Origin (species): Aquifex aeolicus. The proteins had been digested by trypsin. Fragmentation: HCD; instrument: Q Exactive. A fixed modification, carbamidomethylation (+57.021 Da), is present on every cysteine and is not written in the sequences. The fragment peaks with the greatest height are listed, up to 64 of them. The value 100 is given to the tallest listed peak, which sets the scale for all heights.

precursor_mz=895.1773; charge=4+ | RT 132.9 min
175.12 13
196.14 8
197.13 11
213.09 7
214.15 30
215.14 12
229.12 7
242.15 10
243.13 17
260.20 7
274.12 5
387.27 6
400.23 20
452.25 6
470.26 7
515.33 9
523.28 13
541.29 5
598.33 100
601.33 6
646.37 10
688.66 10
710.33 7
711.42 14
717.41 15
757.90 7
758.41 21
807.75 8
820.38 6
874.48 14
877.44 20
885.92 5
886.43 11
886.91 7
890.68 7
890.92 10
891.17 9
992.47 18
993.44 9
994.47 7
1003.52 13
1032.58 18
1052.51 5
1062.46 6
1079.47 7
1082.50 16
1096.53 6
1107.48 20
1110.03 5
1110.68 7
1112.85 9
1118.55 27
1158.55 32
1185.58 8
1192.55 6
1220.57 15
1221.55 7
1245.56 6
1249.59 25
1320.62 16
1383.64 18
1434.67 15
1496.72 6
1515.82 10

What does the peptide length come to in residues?
Length: 29 residues.

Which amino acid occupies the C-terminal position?
Arginine (R).

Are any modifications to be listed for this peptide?
Yes, the following: deamidation on N22.

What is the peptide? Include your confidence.
QIVEEEKENYPDVELEHLYIDN(+0.98)CAMQLVR
ID confidence: firm, 99%

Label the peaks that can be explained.
175.12: y1
214.15: a2
242.15: b2
387.27: y3
452.25: b4-18
470.26: b4
515.33: y4
646.37: y5
710.33: b6-18
717.41: y6
877.44: y7
890.68: parent-18(4+)
890.92: parent-17(4+)
891.17: parent-17(4+)+i
992.47: y8
994.47: y16-17(2+)
1052.51: y17(2+)
1082.50: b9-17
1107.48: y9
1110.03: y18(2+)
1112.85: y27(3+)
1158.55: y19(2+)
1220.57: y10
1245.56: b10-17
1383.64: y11
1496.72: y12